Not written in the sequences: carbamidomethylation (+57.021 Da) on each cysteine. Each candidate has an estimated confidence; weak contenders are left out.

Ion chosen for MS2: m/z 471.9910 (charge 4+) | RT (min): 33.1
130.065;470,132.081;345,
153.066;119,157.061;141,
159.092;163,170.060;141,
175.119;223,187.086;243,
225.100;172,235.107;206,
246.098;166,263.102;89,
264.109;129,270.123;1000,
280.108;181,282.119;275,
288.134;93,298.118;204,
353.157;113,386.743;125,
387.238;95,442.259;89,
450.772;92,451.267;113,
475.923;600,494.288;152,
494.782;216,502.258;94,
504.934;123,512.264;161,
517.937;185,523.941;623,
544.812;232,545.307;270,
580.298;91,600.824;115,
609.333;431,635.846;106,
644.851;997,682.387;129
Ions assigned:
175.119	y1+
386.743	y6++
450.772	y7++
494.288	y8++
544.812	y9++
609.333	y10++
644.851	y11++
475.923	y12+++
504.934	y13+++
523.941	y14+++
442.259	y7-NH3++
600.824	y10-NH3++
635.846	y11-H2O++
298.118	b2-H2O+
288.134	a2+
225.100	int SH
264.109	int GSH-H2O
282.119	int GSH
353.157	int GSHA
159.092	imm W
Interpretation: EWGSHAQ[+0.9840]TSQIQSIRR (likely); or EWGSHAQTSQ[+0.9840]IQSIRR (unlikely); or EWGSHAQTSQIQ[+0.9840]SIRR (unlikely)
Too few site-determining ions to place the modification firmly.
From protein: Beta-crystallin A3 (CRYBA1, P05813)
Position in protein: 197-212
Precursor neutral mass: 1883.935 Da

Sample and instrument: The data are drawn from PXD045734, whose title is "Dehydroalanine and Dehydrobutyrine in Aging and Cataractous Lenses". Source species: Homo sapiens. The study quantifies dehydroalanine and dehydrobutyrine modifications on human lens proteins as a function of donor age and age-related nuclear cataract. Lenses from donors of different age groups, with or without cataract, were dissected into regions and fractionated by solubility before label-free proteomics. Conditions of this sample: material: lens fiber cells; extract: urea-insoluble fraction; lens region: outer nucleus. The proteins underwent trypsin digestion. Fragmentation was carried out by HCD, with Q Exactive as the instrument.